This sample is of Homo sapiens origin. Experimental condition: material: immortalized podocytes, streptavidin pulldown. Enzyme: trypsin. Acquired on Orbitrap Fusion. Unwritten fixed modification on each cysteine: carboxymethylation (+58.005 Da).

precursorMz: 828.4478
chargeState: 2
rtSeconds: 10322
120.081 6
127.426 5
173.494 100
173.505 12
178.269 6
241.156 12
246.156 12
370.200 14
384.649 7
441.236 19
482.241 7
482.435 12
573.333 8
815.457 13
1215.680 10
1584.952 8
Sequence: [+27.9949]-VIEASDVVLEVLDAR (confidence 0.40)
Observed mass: 1654.881 Da
Labelled peaks:
m/z 241.156: b2
m/z 246.156: y2
m/z 370.200: b3
m/z 441.236: b4
m/z 573.333: y5
m/z 815.457: y7
m/z 1215.680: y11